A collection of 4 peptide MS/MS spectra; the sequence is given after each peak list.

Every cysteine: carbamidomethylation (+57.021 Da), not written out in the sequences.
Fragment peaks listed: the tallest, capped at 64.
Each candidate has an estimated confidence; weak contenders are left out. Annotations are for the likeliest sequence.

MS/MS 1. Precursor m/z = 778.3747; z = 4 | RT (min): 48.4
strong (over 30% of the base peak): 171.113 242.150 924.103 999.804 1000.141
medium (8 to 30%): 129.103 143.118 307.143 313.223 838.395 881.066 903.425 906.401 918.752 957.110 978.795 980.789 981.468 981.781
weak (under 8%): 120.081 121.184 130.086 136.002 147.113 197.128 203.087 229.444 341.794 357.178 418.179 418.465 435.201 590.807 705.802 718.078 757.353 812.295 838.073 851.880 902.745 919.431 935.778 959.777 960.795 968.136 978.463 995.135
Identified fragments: 147.11 [y1], 307.14 [y2], 435.20 [y3], 906.40 [y7], 705.80 [y11^2], 757.35 [y18^3], 838.07 [y20^3], 881.07 [y21^3], 924.10 [y22^3], 957.11 [y23^3], 980.79 [y24^3], 999.80 [y25^3], 171.11 [b2], 242.15 [b3], 129.10 [y1-H2O], 130.09 [y1-NH3], 418.18 [y3-NH3], 143.12 [a2], 357.18 [internal-ELN], 120.08 [immonium F], 1000.14 [y25^3 M+1]
Peptide matches:
1. IGAVEEELNRVTELFM(+15.99)DNKNELDQCK (prob. 90%)
Species: Homo sapiens

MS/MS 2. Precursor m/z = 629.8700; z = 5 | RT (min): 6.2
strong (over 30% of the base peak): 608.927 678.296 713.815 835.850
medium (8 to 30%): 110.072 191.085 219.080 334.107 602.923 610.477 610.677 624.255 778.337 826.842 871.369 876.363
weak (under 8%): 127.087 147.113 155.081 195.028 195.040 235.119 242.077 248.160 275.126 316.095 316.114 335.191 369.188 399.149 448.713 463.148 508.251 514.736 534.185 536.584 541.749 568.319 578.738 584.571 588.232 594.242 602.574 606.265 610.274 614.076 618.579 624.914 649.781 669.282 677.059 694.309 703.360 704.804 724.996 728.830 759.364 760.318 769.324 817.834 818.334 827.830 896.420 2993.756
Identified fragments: 147.11 [y1], 248.16 [y2], 335.19 [y3], 759.36 [y7], 896.42 [y8], 448.71 [y8^2], 541.75 [y10^2], 606.27 [y11^2], 649.78 [y12^2], 678.30 [y13^2], 713.82 [y14^2], 778.34 [y15^2], 835.85 [y16^2], 871.37 [y17^2], 669.28 [y13-H2O^2], 704.80 [y14-H2O^2], 769.32 [y15-H2O^2], 826.84 [y16-H2O^2], 316.11 [internal-ADE], 110.07 [immonium H]
Peptide matches:
1. (+43.01)-GDSTFESKSYKMADEAGSEADHEGTHSTK (prob. 85%)
Species: Homo sapiens

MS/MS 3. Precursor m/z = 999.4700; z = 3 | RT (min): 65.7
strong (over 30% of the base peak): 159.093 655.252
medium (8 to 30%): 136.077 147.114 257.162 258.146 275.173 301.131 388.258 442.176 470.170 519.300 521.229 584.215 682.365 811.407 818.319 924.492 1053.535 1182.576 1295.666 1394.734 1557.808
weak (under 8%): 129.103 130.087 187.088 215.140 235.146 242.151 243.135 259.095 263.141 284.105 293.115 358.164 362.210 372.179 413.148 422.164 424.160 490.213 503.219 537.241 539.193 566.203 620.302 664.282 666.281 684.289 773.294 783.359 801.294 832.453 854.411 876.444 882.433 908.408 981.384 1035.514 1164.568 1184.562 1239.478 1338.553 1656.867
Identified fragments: 147.11 [y1], 275.17 [y2], 388.26 [y3], 519.30 [y4], 682.37 [y5], 811.41 [y6], 924.49 [y7], 1053.54 [y8], 1182.58 [y9], 1295.67 [y10], 1394.73 [y11], 1557.81 [y12], 1656.87 [y13], 129.10 [y1-H2O], 130.09 [y1-NH3], 257.16 [y2-H2O], 258.15 [y2-NH3], 1164.57 [y9-H2O], 215.14 [internal-LE-CO], 235.15 [internal-VY-CO], 242.15 [internal-IQ], 243.14 [internal-LE], 259.10 [internal-EE], 263.14 [internal-VY], 293.12 [internal-YE], 301.13 [internal-WN], 358.16 [internal-EEV], 362.21 [internal-VVY], 372.18 [internal-LEE], 424.16 [internal-EYM], 521.23 [internal-YEEV], 537.24 [internal-IEYM], 136.08 [immonium Y], 159.09 [immonium W]
Peptide matches:
1. (+42.01)-NEWNAYYEEVVYVLEEIEYMIQK (prob. 90%)
Species: Homo sapiens

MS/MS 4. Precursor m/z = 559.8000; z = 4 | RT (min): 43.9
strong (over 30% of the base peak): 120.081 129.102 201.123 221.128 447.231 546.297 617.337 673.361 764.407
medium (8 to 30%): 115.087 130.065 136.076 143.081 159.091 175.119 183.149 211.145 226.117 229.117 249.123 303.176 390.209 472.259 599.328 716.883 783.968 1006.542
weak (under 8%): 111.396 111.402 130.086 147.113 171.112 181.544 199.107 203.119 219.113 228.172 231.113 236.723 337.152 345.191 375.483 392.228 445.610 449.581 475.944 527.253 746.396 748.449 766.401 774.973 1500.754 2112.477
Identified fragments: 175.12 [y1], 303.18 [y3], 390.21 [y4], 447.23 [y5], 546.30 [y6], 617.34 [y7], 764.41 [y8], 1006.54 [y10], 673.36 [y13^2], 716.88 [y14^2], 143.08 [b2], 599.33 [y7-H2O], 746.40 [y8-H2O], 226.12 [b3-H2O], 472.26 [b5-H2O], 115.09 [a2], 171.11 [internal-AV], 183.15 [internal-PL-CO], 211.15 [internal-PL], 219.11 [internal-FA], 221.13 [internal-TF-CO], 228.17 [internal-VK], 231.11 [internal-TF-H2O], 249.12 [internal-TF], 120.08 [immonium F], 159.09 [immonium W]
Peptide matches:
1. AATFVKWSPLENKFAVGSGAR (prob. 99%)
Species: Homo sapiens

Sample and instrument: Sampled organism(s): Homo sapiens. The protease used was trypsin. Fragmentation mode: HCD.